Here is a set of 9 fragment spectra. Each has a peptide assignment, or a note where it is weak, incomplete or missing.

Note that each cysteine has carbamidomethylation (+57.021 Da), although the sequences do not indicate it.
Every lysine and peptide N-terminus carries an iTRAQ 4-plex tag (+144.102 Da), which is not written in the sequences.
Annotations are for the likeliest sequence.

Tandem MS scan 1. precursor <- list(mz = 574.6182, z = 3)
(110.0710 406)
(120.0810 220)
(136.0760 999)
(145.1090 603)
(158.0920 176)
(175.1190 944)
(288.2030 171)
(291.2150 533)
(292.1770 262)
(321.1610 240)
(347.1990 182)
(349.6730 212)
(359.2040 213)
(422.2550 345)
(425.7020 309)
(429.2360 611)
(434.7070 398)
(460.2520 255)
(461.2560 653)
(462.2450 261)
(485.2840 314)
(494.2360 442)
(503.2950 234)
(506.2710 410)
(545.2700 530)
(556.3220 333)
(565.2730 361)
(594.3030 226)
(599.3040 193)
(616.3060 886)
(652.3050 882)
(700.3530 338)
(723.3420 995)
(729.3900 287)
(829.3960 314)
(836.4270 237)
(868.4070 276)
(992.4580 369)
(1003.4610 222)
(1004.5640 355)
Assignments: no assignments
Likeliest peptide: not identified

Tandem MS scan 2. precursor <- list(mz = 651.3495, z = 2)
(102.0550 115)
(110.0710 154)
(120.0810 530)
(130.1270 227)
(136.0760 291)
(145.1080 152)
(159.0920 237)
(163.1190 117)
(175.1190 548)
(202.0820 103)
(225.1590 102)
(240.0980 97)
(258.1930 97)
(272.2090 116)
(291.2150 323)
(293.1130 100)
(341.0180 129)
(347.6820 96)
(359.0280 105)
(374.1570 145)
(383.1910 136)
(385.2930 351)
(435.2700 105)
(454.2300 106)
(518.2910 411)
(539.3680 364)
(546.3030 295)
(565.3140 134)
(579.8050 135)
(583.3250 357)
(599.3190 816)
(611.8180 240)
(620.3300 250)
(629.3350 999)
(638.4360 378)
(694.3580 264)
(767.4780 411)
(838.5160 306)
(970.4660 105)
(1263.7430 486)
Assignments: no assignments
Likeliest peptide: none found

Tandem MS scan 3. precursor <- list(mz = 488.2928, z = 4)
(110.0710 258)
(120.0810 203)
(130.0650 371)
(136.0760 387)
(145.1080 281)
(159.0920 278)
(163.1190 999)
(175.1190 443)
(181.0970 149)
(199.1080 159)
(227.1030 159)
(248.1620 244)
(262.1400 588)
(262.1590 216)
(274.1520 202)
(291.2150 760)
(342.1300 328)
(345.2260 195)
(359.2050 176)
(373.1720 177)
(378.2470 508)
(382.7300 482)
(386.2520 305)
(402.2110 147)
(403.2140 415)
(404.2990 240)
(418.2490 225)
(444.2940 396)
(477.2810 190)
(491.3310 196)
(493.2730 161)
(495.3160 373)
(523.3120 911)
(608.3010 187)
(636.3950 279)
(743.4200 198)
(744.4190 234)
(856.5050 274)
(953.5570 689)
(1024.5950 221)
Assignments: no assignments
Likeliest peptide: no reliable match

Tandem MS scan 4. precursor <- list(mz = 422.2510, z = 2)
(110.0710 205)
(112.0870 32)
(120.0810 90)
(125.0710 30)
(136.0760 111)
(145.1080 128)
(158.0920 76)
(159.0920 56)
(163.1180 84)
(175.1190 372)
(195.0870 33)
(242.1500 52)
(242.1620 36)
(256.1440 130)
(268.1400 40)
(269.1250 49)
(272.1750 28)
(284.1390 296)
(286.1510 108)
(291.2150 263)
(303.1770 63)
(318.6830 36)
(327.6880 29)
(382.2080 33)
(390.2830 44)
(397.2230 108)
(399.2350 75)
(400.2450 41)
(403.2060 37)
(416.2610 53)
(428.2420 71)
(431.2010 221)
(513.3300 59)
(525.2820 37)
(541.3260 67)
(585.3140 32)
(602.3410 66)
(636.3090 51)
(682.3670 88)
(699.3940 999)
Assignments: no assignments
Likeliest peptide: no peptide assigned

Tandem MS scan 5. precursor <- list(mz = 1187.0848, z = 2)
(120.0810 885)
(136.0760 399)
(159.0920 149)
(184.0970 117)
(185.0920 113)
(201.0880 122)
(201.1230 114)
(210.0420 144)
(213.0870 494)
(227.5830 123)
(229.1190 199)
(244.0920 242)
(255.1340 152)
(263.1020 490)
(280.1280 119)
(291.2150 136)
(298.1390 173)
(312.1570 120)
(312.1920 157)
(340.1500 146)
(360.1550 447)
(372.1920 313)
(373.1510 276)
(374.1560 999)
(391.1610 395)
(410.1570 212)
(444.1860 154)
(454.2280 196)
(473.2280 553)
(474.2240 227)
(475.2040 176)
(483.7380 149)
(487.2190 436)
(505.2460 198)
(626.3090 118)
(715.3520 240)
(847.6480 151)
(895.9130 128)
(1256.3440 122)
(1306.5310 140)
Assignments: no assignments
Likeliest peptide: no confident match

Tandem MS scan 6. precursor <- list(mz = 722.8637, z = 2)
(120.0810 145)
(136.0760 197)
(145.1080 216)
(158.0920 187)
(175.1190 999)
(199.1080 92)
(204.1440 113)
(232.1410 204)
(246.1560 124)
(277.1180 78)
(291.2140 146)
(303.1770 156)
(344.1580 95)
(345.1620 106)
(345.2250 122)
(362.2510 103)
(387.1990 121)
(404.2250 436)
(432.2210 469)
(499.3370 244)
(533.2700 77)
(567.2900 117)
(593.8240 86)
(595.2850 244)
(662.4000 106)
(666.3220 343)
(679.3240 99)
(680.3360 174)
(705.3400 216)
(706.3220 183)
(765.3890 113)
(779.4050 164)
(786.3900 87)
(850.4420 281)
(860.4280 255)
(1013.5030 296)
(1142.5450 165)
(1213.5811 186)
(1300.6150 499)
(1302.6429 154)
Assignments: no assignments
Likeliest peptide: unidentified

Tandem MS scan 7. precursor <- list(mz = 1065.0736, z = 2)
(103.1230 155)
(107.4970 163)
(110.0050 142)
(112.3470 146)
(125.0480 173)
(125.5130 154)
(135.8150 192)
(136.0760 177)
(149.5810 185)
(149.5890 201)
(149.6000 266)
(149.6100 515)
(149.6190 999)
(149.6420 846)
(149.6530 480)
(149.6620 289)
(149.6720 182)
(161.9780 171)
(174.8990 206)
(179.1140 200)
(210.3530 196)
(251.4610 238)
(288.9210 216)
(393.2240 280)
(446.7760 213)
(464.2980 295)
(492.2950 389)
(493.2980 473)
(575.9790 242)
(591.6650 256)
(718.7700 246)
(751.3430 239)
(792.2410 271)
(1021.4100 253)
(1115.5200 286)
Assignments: no assignments
Likeliest peptide: no reliable match

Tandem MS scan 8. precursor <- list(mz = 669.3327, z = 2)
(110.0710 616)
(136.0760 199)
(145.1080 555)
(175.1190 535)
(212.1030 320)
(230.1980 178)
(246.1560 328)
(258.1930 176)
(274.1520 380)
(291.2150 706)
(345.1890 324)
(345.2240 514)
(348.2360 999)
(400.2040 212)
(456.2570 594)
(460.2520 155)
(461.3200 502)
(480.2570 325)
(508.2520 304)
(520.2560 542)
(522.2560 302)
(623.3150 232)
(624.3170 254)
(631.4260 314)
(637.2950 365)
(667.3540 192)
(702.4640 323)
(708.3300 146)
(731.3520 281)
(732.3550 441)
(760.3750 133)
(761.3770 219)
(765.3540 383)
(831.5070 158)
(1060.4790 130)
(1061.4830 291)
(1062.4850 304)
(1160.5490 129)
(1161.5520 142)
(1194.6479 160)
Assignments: no assignments
Likeliest peptide: unassigned

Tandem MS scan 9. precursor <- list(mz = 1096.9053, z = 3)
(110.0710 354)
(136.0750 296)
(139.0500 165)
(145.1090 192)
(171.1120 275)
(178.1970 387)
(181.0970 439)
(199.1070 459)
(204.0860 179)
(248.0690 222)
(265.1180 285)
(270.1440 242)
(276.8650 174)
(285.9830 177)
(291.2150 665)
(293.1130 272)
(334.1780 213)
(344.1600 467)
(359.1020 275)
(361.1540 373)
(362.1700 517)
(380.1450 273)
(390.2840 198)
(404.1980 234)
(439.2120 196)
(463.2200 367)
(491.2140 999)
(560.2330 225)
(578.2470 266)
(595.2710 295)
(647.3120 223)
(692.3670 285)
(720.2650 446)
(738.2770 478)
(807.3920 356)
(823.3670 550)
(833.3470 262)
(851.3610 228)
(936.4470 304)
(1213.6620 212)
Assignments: no assignments
Likeliest peptide: not identified

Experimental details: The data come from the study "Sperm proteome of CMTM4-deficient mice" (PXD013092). Sample species: Mus musculus. Sample details: material: sperm; itraq mix: Cmtm4 knockout and wild type. Enzyme: trypsin. These spectra were measured on Q Exactive.